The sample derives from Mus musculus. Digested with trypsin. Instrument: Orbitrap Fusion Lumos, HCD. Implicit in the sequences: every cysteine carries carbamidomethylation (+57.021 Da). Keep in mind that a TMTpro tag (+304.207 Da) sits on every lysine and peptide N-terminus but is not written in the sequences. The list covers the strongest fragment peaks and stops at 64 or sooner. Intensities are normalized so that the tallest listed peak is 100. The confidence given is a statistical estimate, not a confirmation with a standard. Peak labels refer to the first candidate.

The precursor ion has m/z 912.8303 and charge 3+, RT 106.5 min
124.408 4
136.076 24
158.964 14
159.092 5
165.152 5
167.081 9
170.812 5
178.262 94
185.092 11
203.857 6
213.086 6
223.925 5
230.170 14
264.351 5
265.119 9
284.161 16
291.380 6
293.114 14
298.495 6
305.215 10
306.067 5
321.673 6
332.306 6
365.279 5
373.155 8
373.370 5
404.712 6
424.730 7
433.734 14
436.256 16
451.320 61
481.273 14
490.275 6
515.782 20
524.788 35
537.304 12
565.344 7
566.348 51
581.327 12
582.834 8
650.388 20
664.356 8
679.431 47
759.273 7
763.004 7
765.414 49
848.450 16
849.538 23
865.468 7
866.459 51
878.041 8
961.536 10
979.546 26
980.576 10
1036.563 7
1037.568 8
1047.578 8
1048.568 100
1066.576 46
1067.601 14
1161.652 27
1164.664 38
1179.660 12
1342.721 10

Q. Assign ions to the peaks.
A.
| m/z | ion |
|---|---|
| 136.076 | Y immonium |
| 167.081 | internal PS-H2O |
| 185.092 | internal PS |
| 265.119 | internal YE-CO |
| 293.114 | internal YE |
| 305.215 | whole tag |
| 373.155 | internal PSMG |
| 436.256 | b1 |
| 451.320 | y1 |
| 537.304 | b2 |
| 566.348 | y2 |
| 582.834 | y8^2+ |
| 650.388 | b3 |
| 679.431 | y3 |
| 765.414 | b4 |
| 848.450 | b5-H2O |
| 849.538 | y5 |
| 866.459 | b5 |
| 961.536 | b6-H2O |
| 979.546 | b6 |
| 980.576 | y6 |
| 1048.568 | b7-H2O |
| 1066.576 | b7 |
| 1067.601 | y7 |
| 1161.652 | b8-H2O |
| 1164.664 | y8 |
| 1179.660 | b8 |
| 1342.721 | b9 |

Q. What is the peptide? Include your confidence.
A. MTLDTLSIYETPSMGLLDK (confidence 99%)

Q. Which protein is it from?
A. Eukaryotic translation initiation factor 3 subunit B (Eif3b, Q8JZQ9), residues 430 to 448.

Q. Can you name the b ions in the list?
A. b1, b2, b3, b4, b5, b6, b7, b8 and b9.

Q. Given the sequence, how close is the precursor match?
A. Against the calculated m/z of 912.8280, the error is +2.5 ppm.